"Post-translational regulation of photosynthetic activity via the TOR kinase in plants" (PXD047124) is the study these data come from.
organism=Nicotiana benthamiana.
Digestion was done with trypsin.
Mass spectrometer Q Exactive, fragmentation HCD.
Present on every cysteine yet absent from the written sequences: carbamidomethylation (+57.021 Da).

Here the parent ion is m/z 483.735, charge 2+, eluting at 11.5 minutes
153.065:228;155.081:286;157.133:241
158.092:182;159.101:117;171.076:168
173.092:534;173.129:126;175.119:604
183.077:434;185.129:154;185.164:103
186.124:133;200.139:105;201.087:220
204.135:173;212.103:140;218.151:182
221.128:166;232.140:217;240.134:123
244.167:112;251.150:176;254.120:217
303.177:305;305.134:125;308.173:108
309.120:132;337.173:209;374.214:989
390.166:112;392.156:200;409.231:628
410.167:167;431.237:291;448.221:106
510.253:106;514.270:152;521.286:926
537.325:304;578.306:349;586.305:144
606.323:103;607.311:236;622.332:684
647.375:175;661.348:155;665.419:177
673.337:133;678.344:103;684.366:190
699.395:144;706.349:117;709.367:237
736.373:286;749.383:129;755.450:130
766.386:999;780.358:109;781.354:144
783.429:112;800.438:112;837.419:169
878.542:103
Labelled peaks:
| m/z | ion |
|---|---|
| 175.119 | y1 +R |
| 232.140 | y2 +G |
| 303.177 | y3 +A |
| 374.214 | y4 +A |
| 521.286 | y5 +F |
| 622.332 | y6 +T |
| 709.367 | y7 +S |
| 766.386 | y8 +G |
| 837.419 | y9 +A |
| 201.087 | b2 +EA |
| 158.092 | y1-NH3 |
| 183.077 | b2-H2O |
| 173.092 | a2 |
Top hit: EAGSTFAAGR - very strong
PTMs: none
Molecular formula: C40H63N13O15
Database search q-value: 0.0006
Observed mass: 965.455 Da